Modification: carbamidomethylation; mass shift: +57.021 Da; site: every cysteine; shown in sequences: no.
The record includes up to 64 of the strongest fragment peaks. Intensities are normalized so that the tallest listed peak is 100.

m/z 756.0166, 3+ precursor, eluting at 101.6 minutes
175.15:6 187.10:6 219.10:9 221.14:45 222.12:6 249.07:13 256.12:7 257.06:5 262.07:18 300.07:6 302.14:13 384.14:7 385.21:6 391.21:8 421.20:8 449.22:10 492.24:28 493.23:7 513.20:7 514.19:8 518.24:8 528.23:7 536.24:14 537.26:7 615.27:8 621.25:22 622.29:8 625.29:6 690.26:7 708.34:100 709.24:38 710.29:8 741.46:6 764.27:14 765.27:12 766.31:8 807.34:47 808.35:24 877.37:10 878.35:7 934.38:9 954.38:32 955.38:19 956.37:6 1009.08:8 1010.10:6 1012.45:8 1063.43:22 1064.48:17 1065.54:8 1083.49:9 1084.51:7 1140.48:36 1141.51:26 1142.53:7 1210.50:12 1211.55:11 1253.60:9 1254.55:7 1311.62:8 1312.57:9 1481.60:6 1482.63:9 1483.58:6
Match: TFPGFFSPMLGEFVSETESR selected as M+1
Conf.: moderate
Not ruled out: none
Identified fragments:
175.15 6 y1
187.10 6 unknown
219.10 9 unknown
221.14 45 a2
222.12 6 unknown
249.07 13 b2
256.12 7 unknown
257.06 5 unknown
262.07 18 y2
300.07 6 unknown
302.14 13 unknown
384.14 7 unknown
385.21 6 unknown
391.21 8 y3
421.20 8 unknown
449.22 10 unknown
492.24 28 y4
493.23 7 y4+i
513.20 7 unknown
514.19 8 unknown
518.24 8 unknown
528.23 7 unknown
536.24 14 unknown
537.26 7 unknown
615.27 8 unknown
621.25 22 y5
622.29 8 y5+i
625.29 6 unknown
690.26 7 y6-H2O
708.34 100 y6
709.24 38 y6+i
710.29 8 unknown
741.46 6 y13^2
764.27 14 unknown
765.27 12 unknown
766.31 8 unknown
807.34 47 y7
808.35 24 y7+i
877.37 10 unknown
878.35 7 unknown
934.38 9 unknown
954.38 32 y8
955.38 19 y8+i
956.37 6 unknown
1009.08 8 y18^2
1010.10 6 unknown
1012.45 8 b9
1063.43 22 unknown
1064.48 17 unknown
1065.54 8 unknown
1083.49 9 y9
1084.51 7 y9+i
1140.48 36 y10
1141.51 26 y10+i
1142.53 7 unknown
1210.50 12 unknown
1211.55 11 unknown
1253.60 9 y11
1254.55 7 y11+i
1311.62 8 b12
1312.57 9 unknown
1481.60 6 y13
1482.63 9 unknown
1483.58 6 unknown

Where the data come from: The biological material was derived from Homo sapiens. Conditions of this sample: material: skeletal muscle biopsy; clinical group: healthy (no neuromuscular disorder); extract: whole tissue protein lysate, tryptic digest. Protease used: trypsin. The measurements used Orbitrap Fusion Lumos as the mass spectrometer and HCD for fragmentation. Expect fragment mass errors of up to 0.5 m/z.